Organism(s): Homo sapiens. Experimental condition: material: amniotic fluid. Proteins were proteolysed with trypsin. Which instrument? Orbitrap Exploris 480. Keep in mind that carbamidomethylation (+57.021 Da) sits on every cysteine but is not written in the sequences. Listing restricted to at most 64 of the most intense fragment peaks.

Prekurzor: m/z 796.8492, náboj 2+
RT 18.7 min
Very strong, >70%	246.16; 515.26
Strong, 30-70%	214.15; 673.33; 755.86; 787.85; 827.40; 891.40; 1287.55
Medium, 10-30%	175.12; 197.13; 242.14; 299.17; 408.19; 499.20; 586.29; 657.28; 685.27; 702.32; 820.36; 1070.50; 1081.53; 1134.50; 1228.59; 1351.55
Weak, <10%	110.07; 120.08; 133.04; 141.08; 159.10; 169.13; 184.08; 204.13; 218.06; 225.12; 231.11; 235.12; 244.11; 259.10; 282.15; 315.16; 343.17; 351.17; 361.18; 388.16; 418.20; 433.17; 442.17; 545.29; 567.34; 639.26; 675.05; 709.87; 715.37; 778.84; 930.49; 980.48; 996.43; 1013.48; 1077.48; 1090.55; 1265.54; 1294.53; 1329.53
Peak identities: 175.12: y1 +R, 246.16: y2 +A, 361.18: y3 +N(deam), 418.20: y4 +G, 515.26: y5 +P, 586.29: y6 +A, 673.33: y7 +S, 820.36: y8 +M(ox), 891.40: y9 +A, 1077.48: y10 +W, 1134.50: y11 +G, 1294.53: y12 +C, 1351.55: y13 +G, 299.17: b3 +QLG, 827.40: y9-CH4SO, 1013.48: y10-CH4SO, 1070.50: y11-CH4SO, 639.26: y12-NH3++, 1287.55: y13-CH4SO, 225.12: b2-NH3, 282.15: b3-NH3, 442.17: b4-NH3, 499.20: b5-NH3, 1329.53: b13-H2O, 214.15: a2, 787.85: precursor-H2O++, 218.06: internal-GC, 244.11: internal-GW, 388.16: internal-LGCG, 133.04: imm. C(cam)
Proposed sequence: QLGCGWAM(ox)SAPGN(deam)AR - confident
Modified residues: oxidation on M8 and deamidation on N13; Monoisotopic mass: 1591.6871 Da; Precursor mass error: -2.1 ppm; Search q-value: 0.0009; Source protein: Scavenger receptor cysteine-rich domain-containing protein DMBT1 (DMBT1, Q9UGM3); Residues whose order the peaks leave open: Q1-L2